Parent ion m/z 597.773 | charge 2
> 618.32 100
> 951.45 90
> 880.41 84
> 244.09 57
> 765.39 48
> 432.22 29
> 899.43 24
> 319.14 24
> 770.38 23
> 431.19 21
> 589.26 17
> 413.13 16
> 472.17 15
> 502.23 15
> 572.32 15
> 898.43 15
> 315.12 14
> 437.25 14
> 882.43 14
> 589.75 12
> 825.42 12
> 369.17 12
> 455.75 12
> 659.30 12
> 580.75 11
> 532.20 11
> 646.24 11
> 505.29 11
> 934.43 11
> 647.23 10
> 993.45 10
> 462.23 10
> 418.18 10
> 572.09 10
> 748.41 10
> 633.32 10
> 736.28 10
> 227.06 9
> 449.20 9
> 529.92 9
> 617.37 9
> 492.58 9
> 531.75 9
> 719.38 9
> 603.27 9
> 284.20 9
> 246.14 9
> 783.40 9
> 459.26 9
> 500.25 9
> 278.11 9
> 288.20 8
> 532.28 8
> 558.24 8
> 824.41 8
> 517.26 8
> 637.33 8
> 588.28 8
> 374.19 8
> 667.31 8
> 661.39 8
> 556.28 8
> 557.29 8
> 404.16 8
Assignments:
319.14  y2 +HY
432.22  y3 +L
618.32  y5 +SV
765.39  y6 +F
880.41  y7 +D
951.45  y8 +A
244.09  b2 +DQ
315.12  b3 +A
374.19  y6-H2O 2+
531.75  y9-NH3 2+
413.13  b4-NH3
646.24  b6-H2O
647.23  b6-NH3
589.26  parent-NH3 2+
437.25  internal SVLH
449.20  internal DFSV
Top hit: DQADFSVLHY
Chance of being right: 99%
Modifications: none | Formula: C54H75N13O18 | Theoretical neutral mass: 1193.5353 Da | Explained intensity: 51% | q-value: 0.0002 | Taxon: Homo sapiens | Termini: one end was not made by the enzyme | Order taken from the database: D1-Q2, S6-V7, H9-Y10

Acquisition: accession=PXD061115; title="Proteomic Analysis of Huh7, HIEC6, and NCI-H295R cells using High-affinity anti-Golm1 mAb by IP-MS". The material is from Homo sapiens. The sample: strain: NCI-H295R; treatment: control IgG pull-down; extract: immunoprecipitation. Proteins were subjected to digestion with trypsin. The spectra were recorded on Bruker Daltonics timsTOF series.